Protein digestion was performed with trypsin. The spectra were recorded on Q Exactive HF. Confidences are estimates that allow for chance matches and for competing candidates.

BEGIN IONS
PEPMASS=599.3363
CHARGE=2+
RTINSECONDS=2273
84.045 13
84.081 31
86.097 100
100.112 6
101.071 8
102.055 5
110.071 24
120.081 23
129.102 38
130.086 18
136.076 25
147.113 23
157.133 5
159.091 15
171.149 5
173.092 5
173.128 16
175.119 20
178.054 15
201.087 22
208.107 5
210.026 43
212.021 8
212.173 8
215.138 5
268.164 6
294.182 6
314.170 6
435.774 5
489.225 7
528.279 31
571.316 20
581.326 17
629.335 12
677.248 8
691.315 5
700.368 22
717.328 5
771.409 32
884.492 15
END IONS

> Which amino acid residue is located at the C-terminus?
R, that is, arginine.

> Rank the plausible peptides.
{"EAILAATANPAR": "firm"}

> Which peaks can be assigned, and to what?
84.045 Imm-E-H2O; 86.097 Imm-L/I; 102.055 a(1); 173.092 a(2); 175.119 y(1); 201.087 b(2); 314.170 b(3); 629.335 y(6); 700.368 y(7); 771.409 y(8); 884.492 y(9)

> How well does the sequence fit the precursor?
Since the calculated m/z is 599.3329, the error works out to +5.6 ppm.

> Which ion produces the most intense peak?
It is Imm-L/I at m/z 86.097: the immonium ion of leucine or isoleucine.

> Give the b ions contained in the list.
b2 and b3.